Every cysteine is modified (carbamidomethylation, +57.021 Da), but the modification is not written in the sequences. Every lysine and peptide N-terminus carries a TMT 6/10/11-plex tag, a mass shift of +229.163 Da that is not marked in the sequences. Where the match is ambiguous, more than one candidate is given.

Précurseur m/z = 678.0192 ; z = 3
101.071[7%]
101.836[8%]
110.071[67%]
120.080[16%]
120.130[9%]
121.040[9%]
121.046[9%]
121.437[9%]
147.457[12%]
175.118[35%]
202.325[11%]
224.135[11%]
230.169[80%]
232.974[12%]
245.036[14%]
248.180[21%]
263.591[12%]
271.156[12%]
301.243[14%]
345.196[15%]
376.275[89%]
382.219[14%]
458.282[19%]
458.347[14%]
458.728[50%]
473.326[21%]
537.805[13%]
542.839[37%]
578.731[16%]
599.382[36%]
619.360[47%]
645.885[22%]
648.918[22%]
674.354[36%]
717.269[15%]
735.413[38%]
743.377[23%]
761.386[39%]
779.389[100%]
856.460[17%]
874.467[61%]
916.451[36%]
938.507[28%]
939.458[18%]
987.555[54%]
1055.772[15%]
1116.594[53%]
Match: DITDSLIEHCQDK
Match confidence: 0.99
Molecular formula: C80[13C]8H144N20[15N]2O30S
Precursor error: +0.5 ppm
Matched intensity: 60%
Cleavages seen: 10 of 12
Protein's organism: Felis catus
Neutral mass: 2031.036 Da
Assignments:
imm. Q	101.07
imm. H	110.07
cleaved tag	230.17
b1	345.20
y1	376.28
b2	458.28
y5++	458.73
y3	619.36
b4	674.35
b5-H2O	743.38
b5	761.39
y4	779.39
b6-H2O	856.46
b6	874.47
y5	916.45
b7	987.56
b8	1116.59

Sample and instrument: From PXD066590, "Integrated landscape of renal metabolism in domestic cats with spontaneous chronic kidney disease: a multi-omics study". Organism: Felis catus. Sample conditions: material: kidney cortex. Peptides were produced with trypsin as the protease. Spectra were acquired on Orbitrap Fusion Lumos.